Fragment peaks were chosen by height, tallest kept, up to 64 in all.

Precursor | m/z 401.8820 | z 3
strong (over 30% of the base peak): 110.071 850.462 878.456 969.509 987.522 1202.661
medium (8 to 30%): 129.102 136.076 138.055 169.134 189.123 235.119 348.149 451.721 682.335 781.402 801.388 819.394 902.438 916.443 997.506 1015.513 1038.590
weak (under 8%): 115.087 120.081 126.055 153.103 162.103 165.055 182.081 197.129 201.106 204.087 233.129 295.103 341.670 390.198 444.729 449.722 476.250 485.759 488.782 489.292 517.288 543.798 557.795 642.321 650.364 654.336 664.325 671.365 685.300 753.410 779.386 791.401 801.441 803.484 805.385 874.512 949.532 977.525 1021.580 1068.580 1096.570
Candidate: HPMKTSHPVVA
Reliability: secure, 99%
Also possible: -
Modifications: none
Elemental formula: C53H86N16O14S
Calculated mass: 1202.6230 Da
Precursor error: +1.0 ppm
Matched intensity: 48%
Protein: Ubiquitin carboxyl-terminal hydrolase 36 (USP36, Q9P275)
Location: 720-730
Neutral mass: 1202.624 Da
Stretches of unproven order: H1-P2, M3-S6
Ions assigned:
189.12,y_2 +VA
235.12,b_2 +HP
682.34,b_6
341.67,b_6 2+
819.39,b_7 +H
916.44,b_8 +P
1015.51,b_9 +V
557.80,b_10 2+ +V
348.15,b_3-H2O
664.33,b_6-H2O
801.39,b_7-H2O
449.72,b_8-H2O 2+
997.51,b_9-H2O
1096.57,b_10-H2O
654.34,a_6
791.40,a_7
987.52,a_9
110.07,imm H

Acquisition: Sample from Homo sapiens. Sample details: material: primary tumor tissue (colon); clinical group: colorectal adenocarcinoma; extract: HLA class I peptides (W6/32 immunoprecipitation). The workflow contained no protease digestion step. Instrument for these spectra: Orbitrap Ascend.